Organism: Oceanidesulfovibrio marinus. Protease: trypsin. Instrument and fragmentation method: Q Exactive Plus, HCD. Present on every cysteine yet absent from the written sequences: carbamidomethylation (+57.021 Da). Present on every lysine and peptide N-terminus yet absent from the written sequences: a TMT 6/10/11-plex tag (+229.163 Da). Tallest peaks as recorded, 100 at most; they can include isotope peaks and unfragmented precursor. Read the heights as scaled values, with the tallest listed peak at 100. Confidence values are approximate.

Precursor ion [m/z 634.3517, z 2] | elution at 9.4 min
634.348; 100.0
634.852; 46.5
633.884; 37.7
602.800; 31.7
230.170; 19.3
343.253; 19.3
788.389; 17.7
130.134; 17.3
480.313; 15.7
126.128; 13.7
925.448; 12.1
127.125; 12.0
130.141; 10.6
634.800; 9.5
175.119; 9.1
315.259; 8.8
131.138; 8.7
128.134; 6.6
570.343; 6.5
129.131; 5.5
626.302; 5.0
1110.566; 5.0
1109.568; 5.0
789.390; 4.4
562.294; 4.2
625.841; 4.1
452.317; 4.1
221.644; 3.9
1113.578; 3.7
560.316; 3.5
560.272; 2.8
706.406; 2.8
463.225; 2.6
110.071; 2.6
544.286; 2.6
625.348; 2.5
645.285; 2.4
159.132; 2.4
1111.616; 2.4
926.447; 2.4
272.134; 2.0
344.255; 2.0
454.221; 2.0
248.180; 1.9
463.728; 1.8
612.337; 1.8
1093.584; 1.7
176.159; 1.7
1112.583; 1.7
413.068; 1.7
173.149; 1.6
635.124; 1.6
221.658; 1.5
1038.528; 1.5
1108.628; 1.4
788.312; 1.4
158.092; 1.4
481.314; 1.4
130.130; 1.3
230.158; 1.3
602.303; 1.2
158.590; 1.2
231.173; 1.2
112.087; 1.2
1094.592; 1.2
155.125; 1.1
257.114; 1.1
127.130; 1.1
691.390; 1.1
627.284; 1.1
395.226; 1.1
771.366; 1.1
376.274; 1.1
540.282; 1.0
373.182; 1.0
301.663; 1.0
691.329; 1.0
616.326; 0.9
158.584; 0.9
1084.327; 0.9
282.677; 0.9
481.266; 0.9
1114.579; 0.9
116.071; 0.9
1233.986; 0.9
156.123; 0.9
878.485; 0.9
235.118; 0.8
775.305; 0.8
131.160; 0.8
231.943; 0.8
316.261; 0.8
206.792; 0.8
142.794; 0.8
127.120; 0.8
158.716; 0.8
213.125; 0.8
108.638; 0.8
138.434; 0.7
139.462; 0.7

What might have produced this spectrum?
IHPETATNR (confidence 99%)

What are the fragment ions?
y(1)+ 175.119, y(5)+ 562.294, y(6)+ 691.329, y(7)+ 788.389, y(8)+ 925.448, y(8)++ 463.225, b(1)+ 343.253, b(2)+ 480.313, b(4)+ 706.406, b(6)+ 878.485, b(8)+ 1093.584, y(1)-NH3+ 158.092, y(2)-NH3+ 272.134, y(3)-NH3+ 373.182, y(5)-H2O+ 544.286, y(7)-NH3+ 771.366, y(8)-H2O++ 454.221, b(5)-H2O++ 395.226, b(7)-H2O++ 481.266, a(1)+ 315.259, a(2)+ 452.317, precursor-H2O++ 625.348, precursor-NH3++ 625.841, precursor++ 634.348, internal HP 235.118, immonium H 110.071, immonium R-NH3 112.087, cleaved tag 230.170, reporter ion 126.128, reporter ion 127.120, reporter ion 127.125, reporter ion 127.130, reporter ion 128.134, reporter ion 129.131, reporter ion 130.130, reporter ion 130.134, reporter ion 130.141, reporter ion 131.138, cleaved tag M+1 231.173, a(1)+ M+1 316.261, b(1)+ M+1 344.255, y(8)++ M+1 463.728, b(2)+ M+1 481.314, precursor++ M+1 634.852, y(7)+ M+1 789.390, y(8)+ M+1 926.447, b(8)+ M+1 1094.592

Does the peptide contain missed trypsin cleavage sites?
No missed cleavages.

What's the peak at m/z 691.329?
For m/z 691.329, the assignment is y(6)+: the last 6 residues (ETATNR), charge 1+.